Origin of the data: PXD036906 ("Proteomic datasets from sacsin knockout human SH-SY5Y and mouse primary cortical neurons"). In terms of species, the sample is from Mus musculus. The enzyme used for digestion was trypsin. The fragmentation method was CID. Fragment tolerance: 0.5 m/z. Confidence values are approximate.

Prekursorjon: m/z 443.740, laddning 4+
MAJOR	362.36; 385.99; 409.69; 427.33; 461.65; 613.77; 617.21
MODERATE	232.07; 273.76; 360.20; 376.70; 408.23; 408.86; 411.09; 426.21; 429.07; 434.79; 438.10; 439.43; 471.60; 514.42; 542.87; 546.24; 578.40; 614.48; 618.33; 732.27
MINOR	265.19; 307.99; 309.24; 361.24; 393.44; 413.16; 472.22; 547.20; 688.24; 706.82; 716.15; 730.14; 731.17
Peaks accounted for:
232.07: y_2
360.20: y_3
546.24: y_4
273.76: y_4++
617.21: y_5
309.24: y_5++
688.24: y_6
426.21: y_7++
461.65: b_6++
542.87: b_7++
362.36: b_7+++
578.40: b_8++
385.99: b_8+++
613.77: b_9++
409.69: b_9+++
706.82: b_10++
514.42: b_11+++
439.43: precursor-H2O++++
361.24: y_3 isotope
547.20: y_4 isotope
618.33: y_5 isotope
Rank 1: [+229.1629]-GMRPLHYAAWQGR, near certain
Molecular formula: C77[13C]4H123N24[15N]O18S
Theoretical neutral mass: 1770.9303 Da
Intensity explained: 68%
Bonds covered: 6 of 12
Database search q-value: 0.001
Neutral mass: 1770.931 Da